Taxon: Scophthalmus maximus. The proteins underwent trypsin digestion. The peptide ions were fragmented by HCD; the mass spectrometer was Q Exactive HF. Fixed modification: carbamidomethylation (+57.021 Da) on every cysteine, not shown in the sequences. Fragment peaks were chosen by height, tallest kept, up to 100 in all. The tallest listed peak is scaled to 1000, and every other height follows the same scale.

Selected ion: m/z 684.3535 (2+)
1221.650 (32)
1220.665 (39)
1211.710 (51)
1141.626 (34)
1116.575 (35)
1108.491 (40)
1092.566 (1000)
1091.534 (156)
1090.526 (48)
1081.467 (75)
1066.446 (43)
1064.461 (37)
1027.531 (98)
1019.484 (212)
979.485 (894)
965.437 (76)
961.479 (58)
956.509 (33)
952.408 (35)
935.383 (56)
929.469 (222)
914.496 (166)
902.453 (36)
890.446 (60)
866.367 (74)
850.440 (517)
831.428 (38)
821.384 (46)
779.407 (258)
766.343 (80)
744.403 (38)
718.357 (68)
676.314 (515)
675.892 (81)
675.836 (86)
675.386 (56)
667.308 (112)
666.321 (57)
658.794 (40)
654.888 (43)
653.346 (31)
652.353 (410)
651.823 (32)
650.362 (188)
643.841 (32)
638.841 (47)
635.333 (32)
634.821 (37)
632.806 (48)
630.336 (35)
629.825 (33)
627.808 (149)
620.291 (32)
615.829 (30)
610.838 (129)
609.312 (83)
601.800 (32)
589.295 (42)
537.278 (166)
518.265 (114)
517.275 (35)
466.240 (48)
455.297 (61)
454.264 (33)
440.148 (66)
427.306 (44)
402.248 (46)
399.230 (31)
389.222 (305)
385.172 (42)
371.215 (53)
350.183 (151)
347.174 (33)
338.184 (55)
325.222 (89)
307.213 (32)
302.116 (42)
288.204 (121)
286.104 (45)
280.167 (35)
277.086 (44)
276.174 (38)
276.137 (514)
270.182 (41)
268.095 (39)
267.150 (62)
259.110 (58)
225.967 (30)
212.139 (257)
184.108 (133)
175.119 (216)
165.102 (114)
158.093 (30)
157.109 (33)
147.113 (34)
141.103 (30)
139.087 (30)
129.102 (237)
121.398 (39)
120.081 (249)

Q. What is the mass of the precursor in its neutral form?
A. 1366.692 Da; that is (m/z − 1.00728) times 2.

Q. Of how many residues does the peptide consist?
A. 11 residues long.

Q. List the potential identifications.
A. M(+15.99)KLEAEIAQYR
Estimated probability: 0.99

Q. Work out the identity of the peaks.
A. 157.11 (y1-H2O) | 158.09 (y1-NH3) | 175.12 (y1) | 212.14 (b2-CH4SO) | 259.11 (b2-NH3) | 276.14 (b2) | 325.22 (b3-CH4SO) | 338.18 (y2) | 371.22 (b3-H2O) | 389.22 (b3) | 454.26 (b4-CH4SO) | 466.24 (y3) | 518.27 (b4) | 537.28 (y4) | 589.30 (b5) | 610.84 (y10 2+) | 650.36 (y5) | 652.35 (p-CH4SO 2+) | 675.84 (p-NH3 2+) | 779.41 (y6) | 831.43 (b7) | 850.44 (y7) | 961.48 (y8-H2O) | 979.49 (y8) | 1092.57 (y9) | 1220.67 (y10)

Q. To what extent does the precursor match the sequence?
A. Computed m/z 684.3530, giving +0.7 ppm error.

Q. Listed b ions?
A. b2, b3, b4, b5 and b7.

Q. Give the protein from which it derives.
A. IF rod domain-containing protein (F2P81_011969, A0A6A4ST99), residues 469 to 479 (shared; other genes: 2).

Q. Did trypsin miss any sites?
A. n = 1; after K2.